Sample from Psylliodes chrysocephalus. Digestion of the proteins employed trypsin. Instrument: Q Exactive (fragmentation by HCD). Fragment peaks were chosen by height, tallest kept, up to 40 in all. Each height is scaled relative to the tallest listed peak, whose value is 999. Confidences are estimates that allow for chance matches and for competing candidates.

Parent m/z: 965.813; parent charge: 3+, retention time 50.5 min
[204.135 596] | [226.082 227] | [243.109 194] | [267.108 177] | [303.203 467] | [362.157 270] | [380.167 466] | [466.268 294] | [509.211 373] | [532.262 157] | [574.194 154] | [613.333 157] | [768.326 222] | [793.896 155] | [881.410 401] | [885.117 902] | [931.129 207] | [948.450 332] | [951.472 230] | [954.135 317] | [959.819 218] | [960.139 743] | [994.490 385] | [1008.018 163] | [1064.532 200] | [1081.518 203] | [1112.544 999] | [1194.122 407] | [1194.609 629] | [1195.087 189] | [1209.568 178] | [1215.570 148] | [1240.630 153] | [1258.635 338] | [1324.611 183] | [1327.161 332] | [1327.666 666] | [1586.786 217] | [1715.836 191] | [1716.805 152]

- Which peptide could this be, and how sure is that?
  NQHESTALLSVEGTTSKPESWFYVGK
Reliability: 99%
Other contenders: -

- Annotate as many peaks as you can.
  y9 = 1112.544, precursor-NH3^3+ = 960.139, y11 = 1327.666, y2 = 204.135, y3 = 303.203, b3 = 380.167, y22^2+ = 1194.122, b8 = 881.410, b9 = 994.490, b4 = 509.211, y23^2+ = 1258.635, y24^2+ = 1327.161, y4 = 466.268, b3-H2O = 362.157, y17^2+ = 951.472, b2-NH3 = 226.082, b7 = 768.326, precursor-H2O^3+ = 959.819, y14 = 1586.786, b10 = 1081.518, b2 = 243.109, y15 = 1715.836, int HE = 267.108, y18^2+ = 1008.018, b10-H2O^2+ = 532.262, y5 = 613.333, y14^2+ = 793.896, y10 = 1240.630, b22^2+ = 1215.570

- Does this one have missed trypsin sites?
  None were missed.

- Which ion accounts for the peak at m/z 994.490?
  m/z 994.490 is due to b9, that is, the first 9 residues (NQHESTALL), charge 1+.

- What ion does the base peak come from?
  m/z 1112.544 is assigned as y9, that is, the last 9 residues (PESWFYVGK), charge 1+.